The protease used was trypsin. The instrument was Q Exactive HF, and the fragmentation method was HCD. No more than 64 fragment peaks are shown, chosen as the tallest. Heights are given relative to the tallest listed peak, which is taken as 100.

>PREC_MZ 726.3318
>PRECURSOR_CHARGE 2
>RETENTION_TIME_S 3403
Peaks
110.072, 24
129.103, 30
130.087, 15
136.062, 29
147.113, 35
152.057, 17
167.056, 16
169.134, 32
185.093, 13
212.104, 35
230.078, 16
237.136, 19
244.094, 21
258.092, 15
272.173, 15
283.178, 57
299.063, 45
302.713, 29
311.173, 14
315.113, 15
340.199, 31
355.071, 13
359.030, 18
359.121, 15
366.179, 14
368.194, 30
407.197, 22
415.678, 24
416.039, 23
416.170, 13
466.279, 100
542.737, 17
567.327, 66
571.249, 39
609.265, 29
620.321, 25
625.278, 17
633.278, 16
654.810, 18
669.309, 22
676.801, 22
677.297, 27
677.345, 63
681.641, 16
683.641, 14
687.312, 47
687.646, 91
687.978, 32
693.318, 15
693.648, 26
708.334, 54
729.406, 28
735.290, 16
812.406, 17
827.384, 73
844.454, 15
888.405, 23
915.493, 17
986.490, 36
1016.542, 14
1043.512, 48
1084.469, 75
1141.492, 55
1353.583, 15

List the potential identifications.
GGPVGPC(cam)PPS(ph)PPPR
Confidence in the match: confident, 99%

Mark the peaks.
y2 272.173 | y4 466.279 | y5 633.278 | y7 827.384 | y9 1084.469 | y9²⁺ 542.737 | y10 1141.492 | y10²⁺ 571.249 | y12²⁺ 669.309 | b3 212.104 | b4 311.173 | b5 368.194 | b7 625.278 | y7-H3PO4 729.406 | y9-H3PO4 986.490 | y10-H3PO4 1043.512 | y12-H3PO4²⁺ 620.321 | b10-H3PO4 888.405 | a4 283.178 | a5 340.199 | precursor-H3PO4²⁺ 677.345 | int. GPC(cam) 315.113

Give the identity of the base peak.
m/z 466.279 is assigned as y4, that is, the last 4 residues (PPPR), charge 1+.

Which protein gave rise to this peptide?
Isoform 2 of Voltage-dependent calcium channel beta subunit-associated regulatory protein (CBARP, Q8N350-4), residues 395 to 408.

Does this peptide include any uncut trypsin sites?
Missed cleavages: none.